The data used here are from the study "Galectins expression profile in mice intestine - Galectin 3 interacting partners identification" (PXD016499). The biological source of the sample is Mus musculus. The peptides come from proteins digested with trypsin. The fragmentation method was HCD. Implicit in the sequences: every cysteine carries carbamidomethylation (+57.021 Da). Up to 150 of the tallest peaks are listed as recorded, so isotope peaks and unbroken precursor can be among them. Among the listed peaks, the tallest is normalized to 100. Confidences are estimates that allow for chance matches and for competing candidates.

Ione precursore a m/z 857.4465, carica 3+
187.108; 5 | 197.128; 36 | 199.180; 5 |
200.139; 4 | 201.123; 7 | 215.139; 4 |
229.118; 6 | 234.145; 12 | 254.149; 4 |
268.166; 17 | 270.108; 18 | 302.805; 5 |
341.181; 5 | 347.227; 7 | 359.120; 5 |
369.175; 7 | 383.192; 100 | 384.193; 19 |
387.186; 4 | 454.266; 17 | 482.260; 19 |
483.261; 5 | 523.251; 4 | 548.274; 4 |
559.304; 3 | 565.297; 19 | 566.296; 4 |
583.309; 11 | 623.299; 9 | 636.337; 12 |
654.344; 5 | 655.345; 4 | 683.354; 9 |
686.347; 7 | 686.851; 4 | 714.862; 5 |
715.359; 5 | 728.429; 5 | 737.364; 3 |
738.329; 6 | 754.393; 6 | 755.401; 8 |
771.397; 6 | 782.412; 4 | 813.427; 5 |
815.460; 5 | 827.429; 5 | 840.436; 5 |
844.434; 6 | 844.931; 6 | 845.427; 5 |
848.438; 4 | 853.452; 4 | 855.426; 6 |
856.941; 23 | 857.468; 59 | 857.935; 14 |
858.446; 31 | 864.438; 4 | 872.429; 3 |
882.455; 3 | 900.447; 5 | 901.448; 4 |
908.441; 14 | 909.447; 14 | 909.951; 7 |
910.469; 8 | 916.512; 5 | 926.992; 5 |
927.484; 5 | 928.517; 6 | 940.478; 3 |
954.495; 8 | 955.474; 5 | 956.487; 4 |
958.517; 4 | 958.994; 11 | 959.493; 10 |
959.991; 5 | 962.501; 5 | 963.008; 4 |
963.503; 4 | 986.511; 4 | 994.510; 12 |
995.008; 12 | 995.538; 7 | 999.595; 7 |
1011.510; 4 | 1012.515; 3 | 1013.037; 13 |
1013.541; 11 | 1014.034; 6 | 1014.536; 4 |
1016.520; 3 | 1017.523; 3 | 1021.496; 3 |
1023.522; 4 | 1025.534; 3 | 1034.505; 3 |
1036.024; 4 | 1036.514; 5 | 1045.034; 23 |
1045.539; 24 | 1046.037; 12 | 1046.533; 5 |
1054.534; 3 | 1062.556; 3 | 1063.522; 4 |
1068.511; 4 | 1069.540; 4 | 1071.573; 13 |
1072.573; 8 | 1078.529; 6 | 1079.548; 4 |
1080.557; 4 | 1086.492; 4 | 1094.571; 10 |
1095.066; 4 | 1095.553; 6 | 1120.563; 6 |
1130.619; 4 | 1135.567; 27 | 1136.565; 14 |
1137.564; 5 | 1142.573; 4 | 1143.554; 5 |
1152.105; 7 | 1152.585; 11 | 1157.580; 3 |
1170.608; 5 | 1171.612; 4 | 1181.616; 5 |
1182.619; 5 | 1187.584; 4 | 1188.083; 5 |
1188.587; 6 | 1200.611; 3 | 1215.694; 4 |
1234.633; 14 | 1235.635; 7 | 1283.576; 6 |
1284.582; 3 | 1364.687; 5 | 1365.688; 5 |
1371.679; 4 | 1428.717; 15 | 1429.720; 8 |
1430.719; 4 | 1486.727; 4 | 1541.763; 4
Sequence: (+26)-LGADVTAVEFLGHVGGIGIDM(ox)EISK [probable, 90%]
Intensity explained: 59% | Bonds covered: 19 of 24 | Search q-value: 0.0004 | Protein's organism: Mus musculus | Observed mass: 2569.318 Da | Residues the ladder does not order: L1-G2, G16-I17, G18-I19, M21-E22, S24-K25
Peak labels:
- 234.145: y2
- 347.227: y3
- 623.299: y5
- 738.329: y6
- 908.441: y8
- 1078.529: y10
- 1135.567: y11
- 1234.633: y12
- 1371.679: y13
- 686.347: y13^2
- 1428.717: y14
- 714.862: y14^2
- 771.397: y15^2
- 909.447: y17^2
- 958.994: y18^2
- 994.510: y19^2
- 1045.034: y20^2
- 1094.571: y21^2
- 1187.584: y23^2
- 197.128: b2
- 268.166: b3
- 383.192: b4
- 482.260: b5
- 583.309: b6
- 654.344: b7
- 882.455: b9
- 559.304: y5-64
- 1071.573: y11-64
- 900.447: y17-18^2
- 926.992: y18-64^2
- 1013.037: y20-64^2
- 1036.024: y20-18^2
- 1036.514: y20-17^2
- 1143.554: y22-17^2
- 565.297: b6-18
- 636.337: b7-18
- 864.438: b9-18
- 1011.510: b10-18
- 1181.616: b12-18
- 454.266: a5
- 201.123: internal VT
- 229.118: internal VE
- 387.186: internal ADVT
- 384.193: b4+i
- 483.261: b5+i
- 566.296: b6-18+i
- 655.345: b7+i
- 686.851: y13^2+i
- 715.359: y14^2+i
- 909.951: y17^2+i
- 959.493: y18^2+i
- 959.991: y18^2+2i
- 995.008: y19^2+i
- 1012.515: b10-18+i
- 1013.541: y20-64^2+i
- 1014.034: y20-64^2+2i
- 1014.536: y20-64^2+3i
- 1045.539: y20^2+i
- 1046.037: y20^2+2i
- 1046.533: y20^2+3i
- 1072.573: y11-64+i
- 1095.066: y21^2+i
- 1136.565: y11+i
- 1137.564: y11+2i
- 1182.619: b12-18+i
- 1188.083: y23^2+i
- 1188.587: y23^2+2i
- 1235.635: y12+i
- 1429.720: y14+i
- 1430.719: y14+2i